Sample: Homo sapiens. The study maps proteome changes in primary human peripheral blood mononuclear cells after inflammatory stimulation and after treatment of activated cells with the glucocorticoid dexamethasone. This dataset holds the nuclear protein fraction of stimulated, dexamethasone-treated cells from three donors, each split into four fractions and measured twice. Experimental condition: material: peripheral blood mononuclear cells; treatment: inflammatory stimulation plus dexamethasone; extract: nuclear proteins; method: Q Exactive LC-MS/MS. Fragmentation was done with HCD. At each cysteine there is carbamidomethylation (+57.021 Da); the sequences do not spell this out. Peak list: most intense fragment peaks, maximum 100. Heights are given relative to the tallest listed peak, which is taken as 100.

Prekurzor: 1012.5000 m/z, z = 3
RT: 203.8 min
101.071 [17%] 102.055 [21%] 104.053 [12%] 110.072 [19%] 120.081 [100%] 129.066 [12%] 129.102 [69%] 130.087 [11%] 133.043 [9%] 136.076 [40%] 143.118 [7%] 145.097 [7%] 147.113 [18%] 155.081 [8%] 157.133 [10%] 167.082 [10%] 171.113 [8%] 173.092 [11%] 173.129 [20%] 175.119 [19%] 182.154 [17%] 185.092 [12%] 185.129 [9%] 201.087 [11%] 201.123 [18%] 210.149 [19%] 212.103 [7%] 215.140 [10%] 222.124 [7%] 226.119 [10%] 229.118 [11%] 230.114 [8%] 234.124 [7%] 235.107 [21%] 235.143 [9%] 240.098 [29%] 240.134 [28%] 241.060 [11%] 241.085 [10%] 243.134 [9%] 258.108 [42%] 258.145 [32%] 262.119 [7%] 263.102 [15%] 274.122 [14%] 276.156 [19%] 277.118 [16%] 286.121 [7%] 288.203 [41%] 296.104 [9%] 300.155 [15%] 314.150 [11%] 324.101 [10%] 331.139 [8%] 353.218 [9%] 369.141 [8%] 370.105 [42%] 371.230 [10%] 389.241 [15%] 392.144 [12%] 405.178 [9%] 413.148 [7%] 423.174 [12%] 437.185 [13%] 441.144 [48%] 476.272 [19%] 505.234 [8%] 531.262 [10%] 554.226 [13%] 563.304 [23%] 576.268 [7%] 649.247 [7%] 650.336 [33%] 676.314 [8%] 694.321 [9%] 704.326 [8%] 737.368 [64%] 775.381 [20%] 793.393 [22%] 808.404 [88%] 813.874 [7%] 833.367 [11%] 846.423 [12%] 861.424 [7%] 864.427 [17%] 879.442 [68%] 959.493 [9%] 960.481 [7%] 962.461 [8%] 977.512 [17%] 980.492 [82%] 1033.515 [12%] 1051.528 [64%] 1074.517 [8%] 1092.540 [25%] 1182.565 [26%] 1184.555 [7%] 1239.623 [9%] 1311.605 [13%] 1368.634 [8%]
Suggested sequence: IKEKLCYVALDFENEMATAASSSSLEK picked at isotope +1
Certainty: 90%
Lower-ranked matches: none
Chemical formula: C131H212N32O46S2
Matched intensity: 62%
Backbone bonds with an ion: 14 of 26
Precursor neutral mass: 3034.478 Da (M+1 peak)
Peaks accounted for: 102.055 (Imm-E), 104.053 (Imm-M), 120.081 (Imm-F), 129.102 (y1-H2O+), 130.087 (y1-NH3+), 133.043 (Imm-C(cam)), 136.076 (Imm-Y), 143.118 (internal VA-CO), 145.097 (internal AT-CO), 147.113 (y1+), 155.081 (internal AT-H2O), 157.133 (internal AL-CO), 171.113 (internal VA), 173.092 (internal AT), 173.129 (internal SL-CO), 185.129 (internal AL), 201.123 (internal SL), 212.103 (internal AAS-H2O), 215.140 (internal LE-CO), 229.118 (internal LD), 230.114 (internal AAS), 235.107 (internal DF-CO), 243.134 (internal LE), 258.145 (y2-H2O+), 263.102 (internal DF), 274.122 (internal LC), 276.156 (y2+), 277.118 (internal FE), 300.155 (internal ALD), 324.101 (internal CY), 353.218 (b3-H2O+), 371.230 (b3+), 389.241 (y3+), 392.144 (internal DFE), 437.185 (internal LCY), 476.272 (y4+), 505.234 (internal LDFE), 531.262 (internal EKLC), 563.304 (y5+), 650.336 (y6+), 704.326 (y14-H2O++), 737.368 (y7+), 808.404 (y8+), 861.424 (y9-H2O+), 879.442 (y9+), 980.492 (y10+), 1033.515 (y11-H2O+), 1051.528 (y11+), 1182.565 (y12+), 1184.555 (b21-NH3++), 1311.605 (y13+)